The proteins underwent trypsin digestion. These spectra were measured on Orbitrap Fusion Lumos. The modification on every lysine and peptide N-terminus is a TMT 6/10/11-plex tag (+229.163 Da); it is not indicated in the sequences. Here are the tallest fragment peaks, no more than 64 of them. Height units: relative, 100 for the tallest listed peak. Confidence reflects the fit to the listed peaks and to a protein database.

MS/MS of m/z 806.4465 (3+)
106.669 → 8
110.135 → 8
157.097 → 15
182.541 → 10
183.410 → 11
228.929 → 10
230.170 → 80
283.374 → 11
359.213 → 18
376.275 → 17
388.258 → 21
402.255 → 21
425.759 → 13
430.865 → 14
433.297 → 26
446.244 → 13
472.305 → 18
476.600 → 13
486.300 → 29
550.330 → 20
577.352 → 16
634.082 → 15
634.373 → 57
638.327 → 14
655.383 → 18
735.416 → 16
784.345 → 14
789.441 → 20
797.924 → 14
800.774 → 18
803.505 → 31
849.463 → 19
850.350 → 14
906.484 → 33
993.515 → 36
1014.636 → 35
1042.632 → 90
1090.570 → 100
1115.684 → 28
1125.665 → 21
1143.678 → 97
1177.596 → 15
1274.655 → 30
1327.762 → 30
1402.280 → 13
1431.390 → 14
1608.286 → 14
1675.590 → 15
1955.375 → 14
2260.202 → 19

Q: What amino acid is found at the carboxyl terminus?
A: K, that is, lysine.

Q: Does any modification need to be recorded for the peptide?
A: No, there is none to report.

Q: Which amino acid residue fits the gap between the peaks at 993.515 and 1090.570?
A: Gap 97.055: proline (P), residue mass 97.053.

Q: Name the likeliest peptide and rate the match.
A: ESKPAATPSPSGGGTGGSGK
Confidence: high
Also possible: n/a

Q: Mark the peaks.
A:
- 376.275: y_1 +K
- 433.297: y_2 +G
- 577.352: y_4 +GS
- 634.373: y_5 +G
- 735.416: y_6 +T
- 849.463: y_8 +GG
- 906.484: y_9 +G
- 993.515: y_10 +S
- 1090.570: y_11 +P
- 1177.596: y_12 +S
- 1274.655: y_13 +P
- 359.213: b_1 +E
- 446.244: b_2 +S
- 803.505: b_3 +K
- 402.255: b_3^2
- 486.300: b_5^2 +PA
- 1042.632: b_6 +A
- 1143.678: b_7 +T
- 1327.762: b_9 +PS
- 1125.665: b_7-H2O
- 655.383: b_9-H2O^2
- 1014.636: a_6
- 1115.684: a_7
- 800.774: precursor-NH3^3
- 230.170: tag ion

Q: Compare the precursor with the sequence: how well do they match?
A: +0.4 ppm, based on a calculated m/z of 806.4462.